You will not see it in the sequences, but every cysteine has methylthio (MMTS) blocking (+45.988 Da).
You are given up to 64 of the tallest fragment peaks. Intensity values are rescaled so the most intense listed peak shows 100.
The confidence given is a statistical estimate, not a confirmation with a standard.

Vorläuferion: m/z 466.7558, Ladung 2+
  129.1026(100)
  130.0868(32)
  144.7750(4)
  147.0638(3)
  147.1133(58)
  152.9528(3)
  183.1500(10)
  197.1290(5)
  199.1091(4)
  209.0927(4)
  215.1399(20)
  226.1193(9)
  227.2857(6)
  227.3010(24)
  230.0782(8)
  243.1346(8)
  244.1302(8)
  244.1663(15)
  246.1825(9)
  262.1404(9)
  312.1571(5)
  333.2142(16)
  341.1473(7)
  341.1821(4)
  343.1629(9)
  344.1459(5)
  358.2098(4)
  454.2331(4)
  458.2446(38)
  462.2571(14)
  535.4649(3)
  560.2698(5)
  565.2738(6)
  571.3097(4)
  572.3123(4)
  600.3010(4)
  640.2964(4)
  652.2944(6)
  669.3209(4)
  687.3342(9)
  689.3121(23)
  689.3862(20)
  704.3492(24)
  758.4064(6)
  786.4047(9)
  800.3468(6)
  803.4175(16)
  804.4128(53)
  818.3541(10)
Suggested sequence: KDNIESVK
Match probability: 0.99
Elemental formula: C39H69N11O15 | Mass error: -0.4 ppm | Intensity explained: 67% | Cleavages seen: 6 of 7 | Precursor neutral mass: 931.497 Da
Identified fragments: 129.10 [y1-H2O], 147.11 [y1], 804.41 [y7], 458.24 [parent-NH3²⁺], 130.09 [y1-NH3], 215.14 [int IE-CO], 689.39 [y6], 333.21 [y3], 462.26 [y4], 786.40 [b7], 226.12 [b2-H2O], 687.33 [b6], 246.18 [y2], 343.16 [int DNI], 230.08 [int DN], 243.13 [int IE], 244.13 [b2], 341.15 [b3-NH3], 758.41 [a7], 454.23 [b4-NH3], 600.30 [b5], 669.32 [b6-H2O]

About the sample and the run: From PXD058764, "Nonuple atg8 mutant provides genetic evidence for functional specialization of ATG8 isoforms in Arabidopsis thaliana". The sample was taken from Arabidopsis thaliana. Experimental condition: strain: Col-0; material: seedlings, 7-day-old; extract: streptavidin pull-down of biotinylated proteins, on-bead trypsin digest. Digested with trypsin. The peptide ions were fragmented by HCD; the mass spectrometer was Orbitrap Exploris 480.